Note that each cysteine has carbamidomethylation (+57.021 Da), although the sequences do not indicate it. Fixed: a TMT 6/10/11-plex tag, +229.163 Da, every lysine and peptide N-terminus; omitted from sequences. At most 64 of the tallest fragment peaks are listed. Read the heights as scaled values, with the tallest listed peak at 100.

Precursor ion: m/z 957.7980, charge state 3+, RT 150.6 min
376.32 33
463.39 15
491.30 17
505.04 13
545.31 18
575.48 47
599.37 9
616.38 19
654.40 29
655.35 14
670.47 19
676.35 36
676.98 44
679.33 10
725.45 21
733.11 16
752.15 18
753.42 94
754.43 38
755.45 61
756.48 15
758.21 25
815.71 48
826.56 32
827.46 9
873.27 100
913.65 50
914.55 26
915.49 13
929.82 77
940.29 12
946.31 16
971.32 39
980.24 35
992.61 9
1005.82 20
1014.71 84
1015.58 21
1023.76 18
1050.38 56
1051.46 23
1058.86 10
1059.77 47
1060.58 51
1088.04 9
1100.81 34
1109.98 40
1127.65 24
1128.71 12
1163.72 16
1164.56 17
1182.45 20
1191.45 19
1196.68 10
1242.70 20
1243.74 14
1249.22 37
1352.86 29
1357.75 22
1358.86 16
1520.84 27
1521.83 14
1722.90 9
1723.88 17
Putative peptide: DAEAHPWLSDYDDLTSATYDK (0.99)
Elemental formula: C122[13C]8H189N27[15N]2O44
Calculated mass: 2870.3652 Da
Error: +2.4 ppm
Bonds covered: 15 of 20
Protein match: Peroxisomal targeting signal 1 receptor (PEX5, P50542)
Taxon: Homo sapiens
Fragment matches: 376.32 [y1]; 491.30 [y2]; 545.31 [b3]; 575.48 [b8++]; 616.38 [b4]; 654.40 [y3]; 655.35 [y3 13C]; 670.47 [y10-H2O++]; 676.35 [b10++]; 679.33 [y10++]; 725.45 [a5]; 753.42 [b5]; 754.43 [b5 13C]; 755.45 [y4]; 756.48 [y4 13C]; 758.21 [b11++]; 815.71 [b12++]; 826.56 [y5]; 827.46 [y5 13C]; 873.27 [b13++]; 913.65 [y6]; 914.55 [y6 13C]; 929.82 [b14++]; 980.24 [b15++]; 1014.71 [y7 or b16-H2O++]; 1023.76 [b16++]; 1058.86 [b17++]; 1100.81 [b18-H2O++]; 1109.98 [b18++]; 1127.65 [y8]; 1191.45 [b19++]; 1242.70 [y9]; 1243.74 [y9 13C]; 1357.75 [y10]; 1358.86 [y10 13C]; 1520.84 [y11]; 1521.83 [y11 13C]; 1722.90 [y13]

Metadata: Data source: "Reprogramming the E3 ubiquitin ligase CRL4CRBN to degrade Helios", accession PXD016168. Organism: Homo sapiens. Experimental condition: run type: fraction series; strain: Jurkat; material: cells; health: T-cell acute lymphoblastic leukemia cell line; time: 4 hours; tmt channels: vehicle (DMSO) x3, ALV1 1 µM, ALV2 1 µM; fraction: 13. Digestion was done with trypsin. Mass spectrometer: Orbitrap Fusion Lumos. Fragmentation method: CID. MS2 resolution: low (0.5 m/z tolerance).